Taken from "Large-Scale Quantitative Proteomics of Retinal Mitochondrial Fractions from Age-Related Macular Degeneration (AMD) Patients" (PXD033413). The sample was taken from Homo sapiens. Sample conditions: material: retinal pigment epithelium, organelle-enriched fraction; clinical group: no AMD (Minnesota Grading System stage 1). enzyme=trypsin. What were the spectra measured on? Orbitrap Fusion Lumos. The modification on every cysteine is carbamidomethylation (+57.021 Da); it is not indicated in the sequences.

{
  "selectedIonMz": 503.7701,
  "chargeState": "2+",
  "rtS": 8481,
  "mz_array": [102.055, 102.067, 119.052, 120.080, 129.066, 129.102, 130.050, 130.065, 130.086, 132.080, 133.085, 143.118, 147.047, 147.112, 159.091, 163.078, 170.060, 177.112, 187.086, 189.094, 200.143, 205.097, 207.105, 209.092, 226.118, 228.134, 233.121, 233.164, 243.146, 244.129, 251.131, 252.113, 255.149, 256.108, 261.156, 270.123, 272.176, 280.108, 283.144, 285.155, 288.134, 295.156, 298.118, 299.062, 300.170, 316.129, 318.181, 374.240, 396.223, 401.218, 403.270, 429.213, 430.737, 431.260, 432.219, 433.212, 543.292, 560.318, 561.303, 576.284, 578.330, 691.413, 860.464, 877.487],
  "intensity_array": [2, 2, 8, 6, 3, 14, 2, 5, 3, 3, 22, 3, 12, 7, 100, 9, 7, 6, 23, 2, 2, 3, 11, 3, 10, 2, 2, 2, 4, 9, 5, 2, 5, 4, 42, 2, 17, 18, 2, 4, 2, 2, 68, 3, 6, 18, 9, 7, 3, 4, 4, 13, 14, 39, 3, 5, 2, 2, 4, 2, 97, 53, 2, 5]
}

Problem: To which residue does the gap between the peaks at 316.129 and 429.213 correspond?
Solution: The observed gap, 113.084, agrees with the residue mass of leucine or isoleucine (L/I), 113.084.

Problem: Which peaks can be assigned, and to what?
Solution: 147.112 = y1 +K | 261.156 = y2 +N | 374.240 = y3 +I | 431.260 = y4 +G | 578.330 = y5 +F | 691.413 = y6 +L | 877.487 = y7 +W | 130.050 = b1 +(ac)-S | 316.129 = b2 +W | 429.213 = b3 +L | 576.284 = b4 +F | 129.102 = y1-H2O | 130.086 = y1-NH3 | 243.146 = y2-H2O | 244.129 = y2-NH3 | 561.303 = y5-NH3 | 860.464 = y7-NH3 | 430.737 = y7-NH3^2 | 298.118 = b2-H2O | 102.055 = a1 | 288.134 = a2 | 401.218 = a3 | 205.097 = internal-FG | 228.134 = internal-IN | 272.176 = internal-WL-CO | 285.155 = internal-GIN | 300.170 = internal-WL | 318.181 = internal-LFG | 120.080 = immonium F | 159.091 = immonium W

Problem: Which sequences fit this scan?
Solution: (ac)-SWLFGINK
ID confidence: 99%

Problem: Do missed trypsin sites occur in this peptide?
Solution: It has none.